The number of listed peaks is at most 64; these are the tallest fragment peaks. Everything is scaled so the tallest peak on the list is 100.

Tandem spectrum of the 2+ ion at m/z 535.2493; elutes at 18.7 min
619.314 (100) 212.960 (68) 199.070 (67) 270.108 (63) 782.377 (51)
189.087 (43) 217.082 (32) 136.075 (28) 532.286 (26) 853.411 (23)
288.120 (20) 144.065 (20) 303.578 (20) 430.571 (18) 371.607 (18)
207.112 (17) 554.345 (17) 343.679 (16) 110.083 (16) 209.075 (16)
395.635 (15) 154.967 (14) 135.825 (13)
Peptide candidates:
* DTAYSTAAGGR (good)
Formula: C43H68N14O18 | Monoisotopic mass: 1068.4836 Da | Bond coverage: 4 of 10 | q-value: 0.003 | From protein: Integrin alpha-2 (ITGA2, P53710) | Species: Bos taurus | Observed mass: 1068.484 Da
Ions assigned:
619.314 (100)(y7) 212.960 (68)(?) 199.070 (67)(b2-18) 270.108 (63)(b3-18) 782.377 (51)(y8)
189.087 (43)(a2) 217.082 (32)(b2) 136.075 (28)(immonium Y) 532.286 (26)(y6) 853.411 (23)(y9)
288.120 (20)(b3) 144.065 (20)(?) 303.578 (20)(?) 430.571 (18)(?) 371.607 (18)(?)
207.112 (17)(?) 554.345 (17)(?) 343.679 (16)(?) 110.083 (16)(?) 209.075 (16)(?)
395.635 (15)(?) 154.967 (14)(?) 135.825 (13)(?)

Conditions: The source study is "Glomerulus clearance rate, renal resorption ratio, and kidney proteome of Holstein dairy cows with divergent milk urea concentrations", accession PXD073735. The sample is from Bos taurus. Sample details: strain: German Holstein; material: kidney cortex and medulla; medium: total mixed ration, 15% crude protein. Enzyme: trypsin. Acquisition instrument: Q Exactive HF.